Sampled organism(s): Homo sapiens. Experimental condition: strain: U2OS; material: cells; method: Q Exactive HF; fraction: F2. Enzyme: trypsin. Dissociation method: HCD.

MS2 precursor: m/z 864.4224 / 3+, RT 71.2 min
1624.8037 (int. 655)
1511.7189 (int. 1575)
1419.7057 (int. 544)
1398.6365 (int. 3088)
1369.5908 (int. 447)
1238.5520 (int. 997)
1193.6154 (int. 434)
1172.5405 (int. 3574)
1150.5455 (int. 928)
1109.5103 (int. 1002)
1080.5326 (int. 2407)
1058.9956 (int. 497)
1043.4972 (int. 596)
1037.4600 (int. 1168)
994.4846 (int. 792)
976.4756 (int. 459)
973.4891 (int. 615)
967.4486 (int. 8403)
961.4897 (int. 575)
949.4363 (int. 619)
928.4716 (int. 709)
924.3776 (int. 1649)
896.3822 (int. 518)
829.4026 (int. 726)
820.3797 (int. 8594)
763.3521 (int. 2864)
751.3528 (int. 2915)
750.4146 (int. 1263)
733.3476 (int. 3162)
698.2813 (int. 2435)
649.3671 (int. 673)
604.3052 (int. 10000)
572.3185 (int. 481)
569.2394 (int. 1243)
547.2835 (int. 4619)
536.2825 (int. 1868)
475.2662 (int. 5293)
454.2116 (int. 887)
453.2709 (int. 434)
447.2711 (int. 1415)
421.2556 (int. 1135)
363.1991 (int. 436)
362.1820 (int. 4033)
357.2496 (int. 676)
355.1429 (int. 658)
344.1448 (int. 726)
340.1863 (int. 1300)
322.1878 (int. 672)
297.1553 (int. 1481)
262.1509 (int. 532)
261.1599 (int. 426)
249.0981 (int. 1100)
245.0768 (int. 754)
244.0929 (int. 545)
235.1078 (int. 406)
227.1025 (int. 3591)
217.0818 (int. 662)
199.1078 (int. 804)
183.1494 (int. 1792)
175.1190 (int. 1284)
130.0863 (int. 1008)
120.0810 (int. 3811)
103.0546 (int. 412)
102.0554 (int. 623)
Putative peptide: [Gln->pyro-Glu]-QHLLPPC[Carbamidomethyl]VDEPELLFSEGPSTSR
ID confidence: 99%
Close rivals: none close
Modifications: cyclisation to pyroglutamate on the N-terminus and carbamidomethylation on C7 | Elemental formula: C114H175N29O38S | Calculated mass: 2590.2374 Da | Mass error: +3.1 ppm | Explained intensity: 77% | Bond coverage: 18 of 22 | Protein: Forkhead box protein M1 (FOXM1, Q08050) | Organism: Homo sapiens | Neutral mass: 2590.245 Da | Order taken from the database: Q1-H2, P6-C7, P11-E12, P19-S20
Peak labels:
1624.8037 (int. 655) = b14
1511.7189 (int. 1575) = b13
1419.7057 (int. 544) = y13
1398.6365 (int. 3088) = b12
1369.5908 (int. 447) = ?
1238.5520 (int. 997) = ?
1193.6154 (int. 434) = y11
1172.5405 (int. 3574) = b10
1150.5455 (int. 928) = ?
1109.5103 (int. 1002) = ?
1080.5326 (int. 2407) = y10
1058.9956 (int. 497) = y19²⁺
1043.4972 (int. 596) = b9
1037.4600 (int. 1168) = ?
994.4846 (int. 792) = b17²⁺
976.4756 (int. 459) = ?
973.4891 (int. 615) = ?
967.4486 (int. 8403) = y9
961.4897 (int. 575) = ?
949.4363 (int. 619) = y9-H2O
928.4716 (int. 709) = b8
924.3776 (int. 1649) = ?
896.3822 (int. 518) = ?
829.4026 (int. 726) = b7
820.3797 (int. 8594) = y8
763.3521 (int. 2864) = ?
751.3528 (int. 2915) = ?
750.4146 (int. 1263) = ?
733.3476 (int. 3162) = y7
698.2813 (int. 2435) = int. PPC[Carbamidomethyl]VDE
649.3671 (int. 673) = ?
604.3052 (int. 10000) = y6
572.3185 (int. 481) = b5
569.2394 (int. 1243) = int. PPC[Carbamidomethyl]VD
547.2835 (int. 4619) = y5
536.2825 (int. 1868) = ?
475.2662 (int. 5293) = b4
454.2116 (int. 887) = int. PPC[Carbamidomethyl]V
453.2709 (int. 434) = int. PELL
447.2711 (int. 1415) = a4
421.2556 (int. 1135) = ?
363.1991 (int. 436) = y3
362.1820 (int. 4033) = b3
357.2496 (int. 676) = ?
355.1429 (int. 658) = int. PPC[Carbamidomethyl]
344.1448 (int. 726) = int. VDE
340.1863 (int. 1300) = int. PEL
322.1878 (int. 672) = ?
297.1553 (int. 1481) = ?
262.1509 (int. 532) = y2
261.1599 (int. 426) = int. LF
249.0981 (int. 1100) = b2
245.0768 (int. 754) = int. DE
244.0929 (int. 545) = ?
235.1078 (int. 406) = int. FS
227.1025 (int. 3591) = int. EP
217.0818 (int. 662) = int. SE
199.1078 (int. 804) = int. EP-CO
183.1494 (int. 1792) = ?
175.1190 (int. 1284) = y1
130.0863 (int. 1008) = ?
120.0810 (int. 3811) = imm(F)
103.0546 (int. 412) = ?
102.0554 (int. 623) = imm(E)